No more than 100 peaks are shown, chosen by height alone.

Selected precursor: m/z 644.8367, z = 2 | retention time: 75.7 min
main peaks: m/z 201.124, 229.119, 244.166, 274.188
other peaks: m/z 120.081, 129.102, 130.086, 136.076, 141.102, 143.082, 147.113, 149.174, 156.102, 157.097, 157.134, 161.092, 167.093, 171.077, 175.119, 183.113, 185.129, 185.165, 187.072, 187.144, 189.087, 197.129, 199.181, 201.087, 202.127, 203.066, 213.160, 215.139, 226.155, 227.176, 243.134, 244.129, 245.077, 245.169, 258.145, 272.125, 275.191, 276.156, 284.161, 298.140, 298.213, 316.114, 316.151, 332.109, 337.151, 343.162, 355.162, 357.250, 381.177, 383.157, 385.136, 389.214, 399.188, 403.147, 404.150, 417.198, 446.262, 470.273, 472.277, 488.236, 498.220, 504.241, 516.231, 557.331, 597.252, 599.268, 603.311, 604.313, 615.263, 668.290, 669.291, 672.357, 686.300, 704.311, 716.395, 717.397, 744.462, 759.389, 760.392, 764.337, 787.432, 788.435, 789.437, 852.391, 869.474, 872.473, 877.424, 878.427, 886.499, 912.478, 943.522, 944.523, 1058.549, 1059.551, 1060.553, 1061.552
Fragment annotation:
| m/z | ion |
|---|---|
| 129.102 | y1-H2O |
| 130.086 | y1-NH3 |
| 147.113 | y1 |
| 201.124 | a2 |
| 202.127 | a2 iso1 |
| 226.155 | y2-H2O |
| 229.119 | b2 |
| 244.166 | y2 |
| 245.169 | y2 iso1 |
| 298.140 | b3-H2O |
| 316.114 | int. DEA |
| 316.151 | b3 |
| 332.109 | int. SDE |
| 357.250 | y3 |
| 399.188 | b4-H2O |
| 403.147 | int. SDEA |
| 404.150 | int. SDEA iso1 |
| 417.198 | b4 |
| 557.331 | y5 |
| 672.357 | y6 |
| 759.389 | y7 |
| 760.392 | y7 iso1 |
| 872.473 | y8 |
Leading candidate: DISTLSDEAIPK [99%]
Mods: none
Formula: C55H93N13O22
Theoretical neutral mass: 1287.6558 Da
Backbone bonds with an ion: 9 of 11
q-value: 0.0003
Source protein: Phosphoglycerate mutase family protein (HMPREF0397_1362, D5RDS7)
Position in protein: 167-178
Precursor neutral mass: 1287.659 Da
Order not shown by the fragments: D1-I2, E8-A9

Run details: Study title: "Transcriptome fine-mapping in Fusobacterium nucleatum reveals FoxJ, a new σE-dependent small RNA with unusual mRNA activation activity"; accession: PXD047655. Derived from Fusobacterium nucleatum subsp. nucleatum ATCC 23726. Recorded for this sample: strain: ATCC 23726; material: cells; genome: NZ_CP028109.1. The digest was prepared with trypsin. These are HCD spectra acquired on Orbitrap Fusion.